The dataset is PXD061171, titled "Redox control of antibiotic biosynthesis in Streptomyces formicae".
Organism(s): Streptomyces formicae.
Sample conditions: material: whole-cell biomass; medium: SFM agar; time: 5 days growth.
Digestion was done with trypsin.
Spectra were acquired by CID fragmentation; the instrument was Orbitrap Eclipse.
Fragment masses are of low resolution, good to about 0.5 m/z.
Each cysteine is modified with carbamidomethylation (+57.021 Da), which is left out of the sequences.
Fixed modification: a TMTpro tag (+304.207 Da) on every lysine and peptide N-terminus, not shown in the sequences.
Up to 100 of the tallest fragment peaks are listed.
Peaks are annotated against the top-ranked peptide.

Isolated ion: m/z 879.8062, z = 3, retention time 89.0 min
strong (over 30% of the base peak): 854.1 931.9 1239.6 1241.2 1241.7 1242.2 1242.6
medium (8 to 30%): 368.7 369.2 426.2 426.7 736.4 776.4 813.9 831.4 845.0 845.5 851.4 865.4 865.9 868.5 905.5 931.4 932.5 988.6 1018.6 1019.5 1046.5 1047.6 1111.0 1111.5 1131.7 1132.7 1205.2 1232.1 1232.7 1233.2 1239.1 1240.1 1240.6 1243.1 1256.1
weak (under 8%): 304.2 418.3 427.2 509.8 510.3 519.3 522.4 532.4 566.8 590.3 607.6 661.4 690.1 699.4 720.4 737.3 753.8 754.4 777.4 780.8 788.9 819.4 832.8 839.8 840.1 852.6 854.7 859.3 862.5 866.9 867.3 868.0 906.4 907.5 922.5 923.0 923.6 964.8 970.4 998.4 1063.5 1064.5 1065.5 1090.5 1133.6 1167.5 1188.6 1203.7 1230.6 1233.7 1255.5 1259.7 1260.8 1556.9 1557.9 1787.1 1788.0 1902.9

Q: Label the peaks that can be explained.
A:
607.6  y4
304.2  y4++
736.4  y5 +E
368.7  y5++
851.4  y6 +D
1063.5  y8 +PD
532.4  y8++
690.1  y11++ +TTL
753.8  y12++ +Q
867.3  y14++ +LI
931.9  y15++ +E
1111.0  y19++
418.3  b1 +I
519.3  b2 +T
661.4  b4 +AA
776.4  b5 +D
905.5  b6 +E
1018.6  b7 +L
1131.7  b8 +I
1259.7  b9 +Q
1787.1  b14
1232.1  b19++
1046.5  y8-NH3
1241.7  b9-H2O
1556.9  b12-H2O
1557.9  b12-NH3
426.2  y6++ or y3-H2O
737.3  y5 isotope
777.4  b5 isotope
906.4  b6 isotope
1019.5  b7 isotope
1047.6  y8-NH3 isotope
1064.5  y8 isotope
1132.7  b8 isotope
1788.0  b14 isotope

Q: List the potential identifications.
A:
1. ITAADELIQTTLPDDEYLRR: very high, 99%

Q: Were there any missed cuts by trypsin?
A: The chain stayed uncut after R19, which makes 1.

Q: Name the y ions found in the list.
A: y4, y5, y6, y8, y11, y12, y14, y15 and y19.

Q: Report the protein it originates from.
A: NAD-specific glutamate dehydrogenase, large form (KY5_3163c, A0A291Q8Z4), residues 1320 to 1339.

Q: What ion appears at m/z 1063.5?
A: m/z 1063.5 is y8: the last 8 residues (PDDEYLRR), charge 1+.